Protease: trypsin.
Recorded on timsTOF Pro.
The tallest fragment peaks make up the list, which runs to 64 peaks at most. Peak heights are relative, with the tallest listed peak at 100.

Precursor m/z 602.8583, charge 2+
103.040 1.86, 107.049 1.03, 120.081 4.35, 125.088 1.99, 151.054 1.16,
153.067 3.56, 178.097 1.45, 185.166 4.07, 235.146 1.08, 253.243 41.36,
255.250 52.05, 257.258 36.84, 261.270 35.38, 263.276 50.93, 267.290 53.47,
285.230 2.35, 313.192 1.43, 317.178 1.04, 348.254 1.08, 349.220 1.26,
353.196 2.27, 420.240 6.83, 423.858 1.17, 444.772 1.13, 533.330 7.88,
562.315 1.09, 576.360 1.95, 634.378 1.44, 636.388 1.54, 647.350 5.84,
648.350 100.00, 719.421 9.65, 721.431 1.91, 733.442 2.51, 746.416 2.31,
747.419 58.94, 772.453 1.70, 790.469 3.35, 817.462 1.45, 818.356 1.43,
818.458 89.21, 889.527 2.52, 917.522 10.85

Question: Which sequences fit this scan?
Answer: (tmtpro)-DLDVAVLVG
ID confidence: 95%
Also possible: none close

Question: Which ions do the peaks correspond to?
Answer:
  420.240 b1
  648.350 b3
  747.419 b4
  818.458 b5
  917.522 b6
  719.421 a4
  889.527 a6

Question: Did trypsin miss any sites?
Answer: No.

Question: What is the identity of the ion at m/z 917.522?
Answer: Ion b6 is the peak at m/z 917.522: the first 6 residues (DLDVAV), charge 1+.

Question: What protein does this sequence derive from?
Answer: Malate dehydrogenase (Mdh1, G3HDQ2), residues 80 to 88.